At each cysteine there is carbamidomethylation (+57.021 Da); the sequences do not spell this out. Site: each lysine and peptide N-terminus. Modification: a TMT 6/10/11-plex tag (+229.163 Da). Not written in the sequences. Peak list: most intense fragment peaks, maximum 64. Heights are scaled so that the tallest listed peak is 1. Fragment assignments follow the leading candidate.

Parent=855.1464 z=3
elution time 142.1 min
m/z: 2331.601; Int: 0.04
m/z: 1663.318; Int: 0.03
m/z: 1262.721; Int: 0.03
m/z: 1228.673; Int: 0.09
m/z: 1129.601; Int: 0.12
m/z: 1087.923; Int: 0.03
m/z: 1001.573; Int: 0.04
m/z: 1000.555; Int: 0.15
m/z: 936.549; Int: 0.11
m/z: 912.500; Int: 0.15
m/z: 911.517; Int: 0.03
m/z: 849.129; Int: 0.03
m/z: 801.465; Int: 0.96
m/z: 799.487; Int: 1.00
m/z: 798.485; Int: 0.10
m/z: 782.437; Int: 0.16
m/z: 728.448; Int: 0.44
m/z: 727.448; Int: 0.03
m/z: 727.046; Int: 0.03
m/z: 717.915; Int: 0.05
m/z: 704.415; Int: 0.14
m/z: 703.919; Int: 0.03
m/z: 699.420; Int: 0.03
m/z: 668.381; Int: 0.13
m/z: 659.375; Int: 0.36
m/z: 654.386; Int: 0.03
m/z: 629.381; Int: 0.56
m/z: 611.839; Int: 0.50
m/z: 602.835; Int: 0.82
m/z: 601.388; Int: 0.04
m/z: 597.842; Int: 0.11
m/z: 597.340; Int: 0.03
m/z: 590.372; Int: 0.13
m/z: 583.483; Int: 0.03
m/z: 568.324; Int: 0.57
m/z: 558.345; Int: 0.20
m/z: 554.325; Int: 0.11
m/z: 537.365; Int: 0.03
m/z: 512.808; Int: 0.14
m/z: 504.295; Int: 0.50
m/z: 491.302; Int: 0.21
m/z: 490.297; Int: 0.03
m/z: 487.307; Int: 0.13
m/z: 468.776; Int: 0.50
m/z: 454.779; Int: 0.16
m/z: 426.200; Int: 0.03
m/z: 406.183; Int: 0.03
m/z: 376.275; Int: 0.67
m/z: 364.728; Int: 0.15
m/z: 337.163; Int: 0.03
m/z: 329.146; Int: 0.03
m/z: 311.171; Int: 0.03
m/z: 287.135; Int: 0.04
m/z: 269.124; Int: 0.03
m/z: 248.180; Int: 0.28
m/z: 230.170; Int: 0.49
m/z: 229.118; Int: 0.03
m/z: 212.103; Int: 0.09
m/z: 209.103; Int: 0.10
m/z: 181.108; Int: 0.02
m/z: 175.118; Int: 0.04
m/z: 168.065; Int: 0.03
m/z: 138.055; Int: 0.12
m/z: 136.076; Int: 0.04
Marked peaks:
799.487: b7
801.465: y5
602.835: b11-18^2+
376.275: y1
568.324: b10^2+
629.381: b5
468.776: b8^2+
611.839: b11^2+
504.295: b9^2+
230.170: cleaved tag
728.448: b6
659.375: b12-18^2+
491.302: y2
558.345: b4
782.437: b14^2+
912.500: y6-17
1000.555: y7
704.415: y4
590.372: y3
668.381: b12^2+
487.307: b3
1129.601: y8
936.549: b8
209.103: int. AH
212.103: int. PN
1228.673: y9
717.915: b13^2+
601.388: a5
287.135: int. AQS
426.200: int. EAQP
269.124: int. AQS-18
337.163: int. HAQ
229.118: int. VE
329.146: int. EAQ
911.517: y6-18
311.171: int. PNV
181.108: int. AH-28
Proposed peptides:
- GSLAAVAHAQSLVEAQPNVDK | 99%
Calculated mass: 2562.4171 Da
Explained intensity: 84%
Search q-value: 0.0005
Order not fixed by the main ion series: G1-L3, A15-Q16

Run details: Sample source (organism): Homo sapiens. Recorded for this sample: material: lung tissue; clinical group: never-smoker lung adenocarcinoma without EGFR or ALK alteration; extract: tryptic peptides, high-pH reversed-phase fraction, global proteome; fraction: 23. Digest: trypsin. Peptides were fragmented with HCD and the spectra were recorded on Q Exactive.